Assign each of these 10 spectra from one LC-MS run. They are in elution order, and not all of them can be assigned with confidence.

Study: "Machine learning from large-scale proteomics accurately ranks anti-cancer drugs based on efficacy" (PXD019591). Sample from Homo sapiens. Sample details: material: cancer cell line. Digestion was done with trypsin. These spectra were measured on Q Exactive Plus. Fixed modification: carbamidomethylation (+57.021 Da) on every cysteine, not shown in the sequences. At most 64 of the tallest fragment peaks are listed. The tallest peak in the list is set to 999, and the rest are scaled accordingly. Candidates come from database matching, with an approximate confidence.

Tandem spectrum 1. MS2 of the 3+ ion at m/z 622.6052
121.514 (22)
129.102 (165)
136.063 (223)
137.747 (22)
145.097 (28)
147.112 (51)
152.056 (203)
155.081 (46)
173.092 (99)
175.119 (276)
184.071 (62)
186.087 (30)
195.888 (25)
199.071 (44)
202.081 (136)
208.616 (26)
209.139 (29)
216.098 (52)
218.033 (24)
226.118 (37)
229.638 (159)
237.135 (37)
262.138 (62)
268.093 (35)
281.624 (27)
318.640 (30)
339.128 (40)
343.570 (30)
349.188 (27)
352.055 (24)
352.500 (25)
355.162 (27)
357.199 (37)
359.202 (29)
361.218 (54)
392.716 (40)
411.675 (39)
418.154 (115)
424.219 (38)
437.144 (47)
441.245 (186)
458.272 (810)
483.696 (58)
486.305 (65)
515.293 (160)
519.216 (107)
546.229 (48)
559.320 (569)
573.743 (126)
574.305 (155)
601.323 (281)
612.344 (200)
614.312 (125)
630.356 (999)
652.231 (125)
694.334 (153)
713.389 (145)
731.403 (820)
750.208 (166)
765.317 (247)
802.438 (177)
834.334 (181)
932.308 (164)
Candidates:
  SQS(ph)HDDLSNATATPSVR, 95%
Modifications: phosphorylation on S3; Bond coverage: 9 of 16; Protein match: Phospholipid transfer protein C2CD2L (C2CD2L, O14523)
Marked peaks:
y6: 630.356
y7: 731.403
y4: 458.272
y5: 559.320
y1: 175.119
b7-H3PO4: 765.317
y6-H2O: 612.344
y4-NH3: 441.245
y8: 802.438
b6: 750.208
b8-H2O: 932.308
y4++: 229.638
y7-H2O: 713.389
int SN: 202.081
b6-H3PO4: 652.231
b10-H3PO4++: 519.216
int AT: 173.092
int SN-H2O: 184.071
b9-H3PO4++: 483.696
y3: 361.218
b2: 216.098
int AT-H2O: 155.081
b2-NH3: 199.071
y8-H2O++: 392.716
y7-H2O++: 357.199
int NA: 186.087
int AT-CO: 145.097

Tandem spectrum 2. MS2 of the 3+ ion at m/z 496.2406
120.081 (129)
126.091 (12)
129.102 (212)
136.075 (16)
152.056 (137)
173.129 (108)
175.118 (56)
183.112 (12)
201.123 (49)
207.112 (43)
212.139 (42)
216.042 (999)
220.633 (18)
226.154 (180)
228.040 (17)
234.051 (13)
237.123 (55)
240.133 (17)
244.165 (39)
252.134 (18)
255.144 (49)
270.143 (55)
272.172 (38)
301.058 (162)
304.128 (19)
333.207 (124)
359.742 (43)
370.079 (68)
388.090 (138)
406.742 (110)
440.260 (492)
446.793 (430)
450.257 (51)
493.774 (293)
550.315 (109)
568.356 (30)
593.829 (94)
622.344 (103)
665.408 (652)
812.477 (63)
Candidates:
  Y(ph)GSLSSFPKPAPR, 99%
Modifications: phosphorylation on Y1; Bond coverage: 11 of 12; Protein match: Phosphatidylinositol 3,4,5-trisphosphate 5-phosphatase 1 (INPP5D, Q92835)
Marked peaks:
a1: 216.042
y6: 665.408
y4: 440.260
y9++: 493.774
int PK: 226.154
b2: 301.058
b3: 388.090
immonium F: 120.081
y6++: 333.207
y7++: 406.742
y10++: 550.315
int SL-CO: 173.129
y12++: 622.344
y11++: 593.829
b3-H2O: 370.079
y7: 812.477
y1: 175.118
y8++: 450.257
y2-NH3: 255.144
int SL: 201.123
y2: 272.172
y5: 568.356
y4++: 220.633
immonium Y: 136.075
int SL-H2O: 183.112

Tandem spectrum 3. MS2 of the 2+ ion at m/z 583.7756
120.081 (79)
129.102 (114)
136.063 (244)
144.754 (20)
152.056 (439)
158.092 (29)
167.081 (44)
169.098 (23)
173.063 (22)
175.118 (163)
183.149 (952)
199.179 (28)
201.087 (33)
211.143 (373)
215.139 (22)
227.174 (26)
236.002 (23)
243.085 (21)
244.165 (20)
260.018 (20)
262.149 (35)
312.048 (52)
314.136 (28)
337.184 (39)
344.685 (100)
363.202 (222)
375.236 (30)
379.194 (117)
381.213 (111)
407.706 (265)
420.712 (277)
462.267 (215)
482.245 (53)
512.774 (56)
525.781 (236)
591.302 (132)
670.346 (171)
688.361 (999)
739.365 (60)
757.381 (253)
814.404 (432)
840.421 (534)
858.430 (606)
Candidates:
  PLTS(ph)PESLSR, 99%
Modifications: phosphorylation on S4; Bond coverage: 7 of 9; Protein match: Large proline-rich protein BAG6 (BAG6, P46379)
Marked peaks:
y6: 688.361
a2: 183.149
y8-H3PO4: 858.430
b2: 211.143
y7-H3PO4: 757.381
y4: 462.267
y6-H2O: 670.346
y1: 175.118
y5: 591.302
y7-H3PO4++: 379.194
b4-H3PO4: 381.213
y6++: 344.685
y2: 262.149
y3: 375.236
y1-NH3: 158.092
int PES: 314.136
int LT: 215.139

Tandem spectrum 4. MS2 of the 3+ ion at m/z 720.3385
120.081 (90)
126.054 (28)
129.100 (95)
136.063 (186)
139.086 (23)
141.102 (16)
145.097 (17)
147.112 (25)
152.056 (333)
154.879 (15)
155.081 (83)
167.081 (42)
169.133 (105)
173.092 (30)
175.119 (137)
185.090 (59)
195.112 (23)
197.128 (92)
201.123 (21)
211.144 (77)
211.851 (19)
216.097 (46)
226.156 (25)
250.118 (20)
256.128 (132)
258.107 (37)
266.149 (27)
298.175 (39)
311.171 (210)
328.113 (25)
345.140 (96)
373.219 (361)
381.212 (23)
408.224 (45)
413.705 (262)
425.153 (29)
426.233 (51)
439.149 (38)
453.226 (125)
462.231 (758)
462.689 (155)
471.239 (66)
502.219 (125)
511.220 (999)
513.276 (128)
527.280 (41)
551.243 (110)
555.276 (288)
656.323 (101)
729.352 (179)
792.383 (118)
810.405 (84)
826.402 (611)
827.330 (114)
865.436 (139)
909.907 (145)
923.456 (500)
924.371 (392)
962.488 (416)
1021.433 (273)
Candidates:
  ATTPLSQEPVNPPSEAS(ph)PTR, 85%
Modifications: phosphorylation on S17; Bond coverage: 6 of 19; Protein match: Serine/arginine repetitive matrix protein 2 (SRRM2, Q9UQ35)
Marked peaks:
y9++: 511.220
y9-H3PO4++: 462.231
y8-H3PO4: 826.402
y9-H3PO4: 923.456
y8: 924.371
y3: 373.219
int PLSQE: 555.276
y9: 1021.433
y8-H3PO4++: 413.705
int PVN: 311.171
y7-H3PO4: 729.352
y8++: 462.689
y1: 175.119
b3-H2O: 256.128
y5-H3PO4: 513.276
y9-H2O++: 502.219
y7: 827.330
int PV-CO: 169.133
int SQE: 345.140
int PV: 197.128
b8-H2O: 810.405
b2-H2O: 155.081
int PL: 211.144
int PS: 185.090
int PLSQ: 426.233
int SQ: 216.097
int PVNP: 408.224
int PS-H2O: 167.081
int PLS: 298.175
int QE: 258.107
b2: 173.092
int PP: 195.112
int LS: 201.123
a2: 145.097

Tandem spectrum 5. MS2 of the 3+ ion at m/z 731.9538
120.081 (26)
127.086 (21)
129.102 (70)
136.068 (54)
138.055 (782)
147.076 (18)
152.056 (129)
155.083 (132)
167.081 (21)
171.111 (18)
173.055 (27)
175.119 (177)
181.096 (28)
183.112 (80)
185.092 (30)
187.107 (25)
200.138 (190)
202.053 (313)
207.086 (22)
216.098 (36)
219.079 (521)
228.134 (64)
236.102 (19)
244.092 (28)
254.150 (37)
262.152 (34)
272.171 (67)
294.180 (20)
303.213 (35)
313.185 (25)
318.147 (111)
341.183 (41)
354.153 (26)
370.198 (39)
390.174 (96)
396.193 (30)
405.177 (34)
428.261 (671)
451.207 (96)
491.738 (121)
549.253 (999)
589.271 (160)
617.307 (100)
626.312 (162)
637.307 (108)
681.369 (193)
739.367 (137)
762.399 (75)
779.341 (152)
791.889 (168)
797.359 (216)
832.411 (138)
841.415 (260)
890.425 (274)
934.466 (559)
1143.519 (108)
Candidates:
  AM(ox)VSPFHS(ph)PPST(ph)PSS(ph)PGVR, 35%
  AM(ox)VSPFHS(ph)PPS(ph)TPSS(ph)PGVR, 20%
  AM(ox)VSPFHS(ph)PPST(ph)PS(ph)SPGVR, 5%
  AM(ox)VS(ph)PFHS(ph)PPSTPSS(ph)PGVR, 5%
Marked peaks (first sequence):
y4: 428.261
b2: 219.079
y7-H3PO4: 681.369
y1: 175.119
y7: 779.341
b2-CH4SO: 155.083
b3: 318.147
y11-H3PO4: 1143.519
y7++: 390.174
y7-H3PO4++: 341.183
b3-CH4SO: 254.150
b4: 405.177
immonium F: 120.081

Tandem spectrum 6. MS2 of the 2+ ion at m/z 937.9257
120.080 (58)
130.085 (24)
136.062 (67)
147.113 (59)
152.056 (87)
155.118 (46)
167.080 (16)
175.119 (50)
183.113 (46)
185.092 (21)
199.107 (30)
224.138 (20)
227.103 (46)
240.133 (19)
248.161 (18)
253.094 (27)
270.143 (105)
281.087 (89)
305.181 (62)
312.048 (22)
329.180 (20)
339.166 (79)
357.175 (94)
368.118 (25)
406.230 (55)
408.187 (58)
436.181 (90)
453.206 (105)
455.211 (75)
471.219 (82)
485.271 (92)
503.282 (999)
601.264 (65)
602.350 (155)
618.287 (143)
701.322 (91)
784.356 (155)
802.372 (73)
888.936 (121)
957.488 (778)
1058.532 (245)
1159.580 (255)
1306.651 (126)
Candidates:
  S(ph)LSSNFTTPEEVPTGTK, 90%
  SLS(ph)SNFTTPEEVPTGTK, 5%
Modifications: phosphorylation on S1; Bond coverage: 12 of 16; Protein match: Zinc finger protein with KRAB and SCAN domains 1 (ZKSCAN1, P17029)
Marked peaks (first sequence):
y5: 503.282
y9: 957.488
y11: 1159.580
y10: 1058.532
y6: 602.350
b6-H3PO4: 618.287
y12: 1306.651
parent-H3PO4++: 888.936
b3-H3PO4: 270.143
b4-H3PO4: 357.175
y5-H2O: 485.271
int SSNF: 436.181
b2: 281.087
b5-H3PO4: 471.219
int PEEV: 455.211
y3: 305.181
y1: 147.113
immonium F: 120.080
y4: 406.230
b2-H3PO4: 183.113
int PE: 227.103
int TP: 199.107
a2: 253.094
b3: 368.118
y1-NH3: 130.085
y2: 248.161

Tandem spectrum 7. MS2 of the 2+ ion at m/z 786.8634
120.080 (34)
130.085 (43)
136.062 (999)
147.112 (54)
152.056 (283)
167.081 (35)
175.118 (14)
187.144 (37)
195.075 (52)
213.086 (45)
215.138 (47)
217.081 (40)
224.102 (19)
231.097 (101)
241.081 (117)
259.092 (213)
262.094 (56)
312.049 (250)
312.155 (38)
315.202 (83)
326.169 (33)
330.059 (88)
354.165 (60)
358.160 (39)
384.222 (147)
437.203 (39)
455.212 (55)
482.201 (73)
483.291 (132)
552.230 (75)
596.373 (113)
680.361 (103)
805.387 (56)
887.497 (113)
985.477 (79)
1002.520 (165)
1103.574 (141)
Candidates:
  EELTDYQLVS(ph)PAK, 99%
Modifications: phosphorylation on S10; Bond coverage: 5 of 12; Protein match: ATP-dependent RNA helicase DDX24 (DDX24, Q9GZR7)
Marked peaks:
b2: 259.092
y9-H3PO4: 1002.520
y4-H3PO4: 384.222
y10-H3PO4: 1103.574
y5-H3PO4: 483.291
b2-H2O: 241.081
y8-H3PO4: 887.497
y6-H3PO4: 596.373
a2: 231.097
y3: 315.202
y8: 985.477
y4: 482.201
b3-H2O: 354.165
y7-NH3: 805.387
b4-H2O: 455.212
y1: 147.112
int LT: 215.138
y1-NH3: 130.085
int TD: 217.081
int LT-CO: 187.144

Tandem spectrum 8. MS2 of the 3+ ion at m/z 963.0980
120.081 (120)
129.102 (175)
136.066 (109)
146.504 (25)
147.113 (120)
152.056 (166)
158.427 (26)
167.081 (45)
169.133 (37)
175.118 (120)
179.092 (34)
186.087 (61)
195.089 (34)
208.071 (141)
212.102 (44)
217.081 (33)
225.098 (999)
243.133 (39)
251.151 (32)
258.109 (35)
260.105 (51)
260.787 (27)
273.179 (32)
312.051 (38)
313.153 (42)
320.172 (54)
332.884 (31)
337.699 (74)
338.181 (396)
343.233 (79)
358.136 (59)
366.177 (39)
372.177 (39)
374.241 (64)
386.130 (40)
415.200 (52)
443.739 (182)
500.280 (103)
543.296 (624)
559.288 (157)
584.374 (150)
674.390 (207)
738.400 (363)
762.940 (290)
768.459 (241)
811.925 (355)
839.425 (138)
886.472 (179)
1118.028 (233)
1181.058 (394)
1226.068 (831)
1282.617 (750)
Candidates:
  SHLS(ph)ESCSIESDIYAEIPDETLRR, 50%
  SHLSES(ph)CSIESDIYAEIPDETLRR, 20%
  SHLSESCS(ph)IESDIYAEIPDETLRR, 20%
Protein match: Protein-tyrosine kinase 2-beta (PTK2B, Q14289)
Marked peaks (first sequence):
b2: 225.098
b3: 338.181
y12++: 738.400
y5: 674.390
y7++: 443.739
y7: 886.472
y14++: 839.425
y1: 175.118
y8++: 500.280
y5++: 337.699
b3-H2O: 320.172
y4++: 273.179

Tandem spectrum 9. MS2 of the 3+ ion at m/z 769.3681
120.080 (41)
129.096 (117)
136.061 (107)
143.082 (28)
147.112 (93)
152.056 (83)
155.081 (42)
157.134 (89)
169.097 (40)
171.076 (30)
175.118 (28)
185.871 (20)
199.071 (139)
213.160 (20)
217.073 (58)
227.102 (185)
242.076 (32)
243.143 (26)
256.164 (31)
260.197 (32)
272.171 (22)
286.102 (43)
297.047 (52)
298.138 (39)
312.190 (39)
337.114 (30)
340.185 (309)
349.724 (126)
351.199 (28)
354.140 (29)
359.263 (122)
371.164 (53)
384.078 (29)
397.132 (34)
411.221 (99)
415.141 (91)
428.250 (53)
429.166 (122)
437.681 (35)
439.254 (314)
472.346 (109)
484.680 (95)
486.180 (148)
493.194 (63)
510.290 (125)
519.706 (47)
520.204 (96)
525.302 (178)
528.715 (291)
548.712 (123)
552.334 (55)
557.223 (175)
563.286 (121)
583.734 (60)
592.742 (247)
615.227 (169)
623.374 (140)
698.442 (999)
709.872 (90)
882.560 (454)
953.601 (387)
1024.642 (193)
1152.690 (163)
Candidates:
  S(ph)ESEAENQQAGAAALAPEIVIK, 95%
Modifications: phosphorylation on S1; Bond coverage: 11 of 21; Protein match: Anaphase-promoting complex subunit 4 (ANAPC4, Q9UJX5)
Marked peaks:
y6: 698.442
y8: 882.560
y9: 953.601
int PEIV: 439.254
int PEI: 340.185
y10: 1024.642
int PE: 227.102
b6-H3PO4: 615.227
y12: 1152.690
b5-H3PO4: 486.180
b2-H3PO4: 199.071
y6++: 349.724
y3: 359.263
y4: 472.346
int LAPE: 411.221
y1: 147.112
b4-H3PO4: 415.141
int PEIVI: 552.334
int NQQ: 371.164
b2: 297.047
b3-H3PO4: 286.102
int AP: 169.097
int APE: 298.138
y2: 260.197
int AAL: 256.164
b3: 384.078
int AA: 143.082
int IV: 213.160

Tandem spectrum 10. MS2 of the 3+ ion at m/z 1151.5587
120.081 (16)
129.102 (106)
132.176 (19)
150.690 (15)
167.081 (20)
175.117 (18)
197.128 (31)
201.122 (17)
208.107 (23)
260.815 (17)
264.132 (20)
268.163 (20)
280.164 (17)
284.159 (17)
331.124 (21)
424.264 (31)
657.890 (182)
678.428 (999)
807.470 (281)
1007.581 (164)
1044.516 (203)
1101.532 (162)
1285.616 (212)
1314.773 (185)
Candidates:
  RGPLSQNGSFGPSPVSGGECS(ph)PPLTVEPPVRPL, 60%
  RGPLSQNGSFGPSPVS(ph)GGECSPPLTVEPPVRPL, 20%
  RGPLSQNGSFGPS(ph)PVSGGECSPPLTVEPPVRPL, 10%
Protein match: Transport and Golgi organization protein 1 homolog (MIA3, Q5JRA6)
Marked peaks (first sequence):
y6: 678.428
y7: 807.470
b13: 1285.616
b10: 1044.516
y12: 1314.773
y12++: 657.890
y9: 1007.581
b11: 1101.532
int PV: 197.128
b4: 424.264
int SGGE: 331.124
int GPL: 268.163
int SPV: 284.159
int LS: 201.122
immonium F: 120.081